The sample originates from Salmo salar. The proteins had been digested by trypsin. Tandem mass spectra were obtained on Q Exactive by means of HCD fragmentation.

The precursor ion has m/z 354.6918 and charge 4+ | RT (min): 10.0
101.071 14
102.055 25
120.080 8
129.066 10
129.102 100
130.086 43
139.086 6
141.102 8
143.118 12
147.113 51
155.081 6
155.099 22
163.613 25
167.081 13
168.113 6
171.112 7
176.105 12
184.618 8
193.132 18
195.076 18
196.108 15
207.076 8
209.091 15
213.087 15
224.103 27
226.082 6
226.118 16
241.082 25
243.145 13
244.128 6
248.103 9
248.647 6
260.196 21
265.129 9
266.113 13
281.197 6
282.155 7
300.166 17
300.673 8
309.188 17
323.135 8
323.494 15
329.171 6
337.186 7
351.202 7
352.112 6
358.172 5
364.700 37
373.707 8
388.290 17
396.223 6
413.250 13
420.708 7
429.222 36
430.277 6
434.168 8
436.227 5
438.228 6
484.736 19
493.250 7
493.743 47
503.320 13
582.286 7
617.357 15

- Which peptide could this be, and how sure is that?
  NKGLQEENDKLK
Certainty: 0.99

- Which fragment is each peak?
  129.10 -> y1-H2O; 147.11 -> y1; 493.74 -> y8-NH3++; 130.09 -> y1-NH3; 364.70 -> y6-H2O++; 429.22 -> y7-H2O++; 102.06 -> E immonium; 260.20 -> y2; 388.29 -> y3; 300.17 -> b3; 309.19 -> y5++; 226.12 -> b2-NH3; 617.36 -> y5; 101.07 -> Q immonium; 503.32 -> y4; 243.15 -> b2; 413.25 -> b4; 143.12 -> GL-CO internal; 300.67 -> y5-NH3++; 373.71 -> y6++; 282.16 -> b3-H2O; 171.11 -> GL internal; 493.25 -> y8-H2O++; 396.22 -> b4-NH3; 438.23 -> y7++; 244.13 -> DK internal; 358.17 -> NDK internal

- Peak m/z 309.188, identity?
  The signal at m/z 309.188 corresponds to y5++, namely the last 5 residues (NDKLK), charge 2+.

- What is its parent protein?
  Leucine-rich repeat-containing protein DDB_G0290503 isoform X1 (LOC106569441, A0ABM3CUI0), residues 2111 to 2122.

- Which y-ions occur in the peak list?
  y1, y2, y3, y4, y5, y6 and y7.

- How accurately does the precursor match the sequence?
  The calculated m/z equals 354.6927; accordingly, the error equals -2.5 ppm.